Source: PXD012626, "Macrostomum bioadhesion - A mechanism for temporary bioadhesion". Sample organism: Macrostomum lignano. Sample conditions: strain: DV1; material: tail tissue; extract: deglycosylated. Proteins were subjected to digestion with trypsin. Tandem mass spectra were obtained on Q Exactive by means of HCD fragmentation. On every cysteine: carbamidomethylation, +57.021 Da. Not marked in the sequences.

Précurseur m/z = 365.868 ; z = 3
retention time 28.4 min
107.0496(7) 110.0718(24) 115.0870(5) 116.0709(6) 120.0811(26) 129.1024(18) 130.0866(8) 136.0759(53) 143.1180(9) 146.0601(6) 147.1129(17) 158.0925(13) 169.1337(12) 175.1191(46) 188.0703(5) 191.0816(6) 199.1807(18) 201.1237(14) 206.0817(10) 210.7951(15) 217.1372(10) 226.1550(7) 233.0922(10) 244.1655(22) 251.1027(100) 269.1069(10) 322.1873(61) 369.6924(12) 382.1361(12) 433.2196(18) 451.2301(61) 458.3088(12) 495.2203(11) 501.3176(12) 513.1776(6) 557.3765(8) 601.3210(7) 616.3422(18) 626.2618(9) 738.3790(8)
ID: IIMHEDLPK (99%)
Intensity explained: 19% | Bonds covered: 4 of 8 | Precursor neutral mass: 1094.582 Da
What each peak is:
110.0718 imm(H)
244.1655 y2
129.1024 y1-18
199.1807 a2
147.1129 y1
369.6924 y6(2+)
130.0866 y1-17
738.3790 y6
601.3210 y5
226.1550 y2-18